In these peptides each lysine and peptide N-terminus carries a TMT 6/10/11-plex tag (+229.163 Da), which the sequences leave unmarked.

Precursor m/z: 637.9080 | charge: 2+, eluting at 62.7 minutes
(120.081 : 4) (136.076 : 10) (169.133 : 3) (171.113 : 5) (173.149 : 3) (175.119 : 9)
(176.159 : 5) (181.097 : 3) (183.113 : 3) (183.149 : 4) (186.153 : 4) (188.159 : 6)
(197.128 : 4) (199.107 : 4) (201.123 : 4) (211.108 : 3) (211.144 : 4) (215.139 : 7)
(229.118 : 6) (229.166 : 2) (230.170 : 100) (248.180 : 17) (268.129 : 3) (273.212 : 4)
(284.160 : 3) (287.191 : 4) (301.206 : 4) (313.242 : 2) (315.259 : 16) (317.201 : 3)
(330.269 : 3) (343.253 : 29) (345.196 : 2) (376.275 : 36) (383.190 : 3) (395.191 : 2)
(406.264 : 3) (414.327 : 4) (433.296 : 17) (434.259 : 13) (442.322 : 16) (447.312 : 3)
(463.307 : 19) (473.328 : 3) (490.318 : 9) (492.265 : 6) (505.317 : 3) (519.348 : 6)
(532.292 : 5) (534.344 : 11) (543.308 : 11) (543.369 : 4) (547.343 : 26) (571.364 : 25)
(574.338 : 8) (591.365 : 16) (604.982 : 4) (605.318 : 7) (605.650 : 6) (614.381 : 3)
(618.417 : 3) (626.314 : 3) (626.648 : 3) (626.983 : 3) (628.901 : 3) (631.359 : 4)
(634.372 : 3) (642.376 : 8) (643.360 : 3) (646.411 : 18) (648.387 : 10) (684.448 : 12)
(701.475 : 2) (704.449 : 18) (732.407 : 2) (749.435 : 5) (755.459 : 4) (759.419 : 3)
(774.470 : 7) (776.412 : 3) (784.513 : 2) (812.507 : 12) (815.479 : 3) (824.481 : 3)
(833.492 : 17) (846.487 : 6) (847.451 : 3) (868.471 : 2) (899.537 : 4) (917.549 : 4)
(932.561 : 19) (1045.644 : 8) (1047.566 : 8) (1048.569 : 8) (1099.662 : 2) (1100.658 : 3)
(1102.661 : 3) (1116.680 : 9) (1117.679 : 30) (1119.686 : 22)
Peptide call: LVELQSK (prob. 0.99)
Monoisotopic mass: 1273.8011 Da | Precursor mass error: +0.2 ppm | Backbone bonds with an ion: 6 of 6 | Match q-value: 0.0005 | Protein match: Transport and Golgi organization protein 1 (Tango1, Q9VMA7) | Position in protein: 1086-1092 | Species: Drosophila melanogaster | Residues whose order the peaks leave open: none
Fragment assignments:
y1: 376.275
y2: 463.307
y3: 591.365
y4: 704.449
y5: 833.492
y6: 932.561
b1: 343.253
b2: 442.322
b3: 571.364
b4: 684.448
b5: 812.507
b6: 899.537
y3-NH3: 574.338
y5-H2O: 815.479
a1: 315.259
a2: 414.327
a3: 543.369
a5: 784.513
p-H2O++: 628.901
whole tag: 230.170

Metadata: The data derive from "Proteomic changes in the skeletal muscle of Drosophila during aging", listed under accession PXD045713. The sample derives from Drosophila melanogaster. Conditions of this sample: run type: fraction series; strain: w1118; material: thorax (skeletal muscle), male; mixed conditions: age 1 week and 8 weeks; fraction: 1. The sample was digested using trypsin. The instrument in this experiment was Orbitrap Fusion; ions were fragmented by HCD.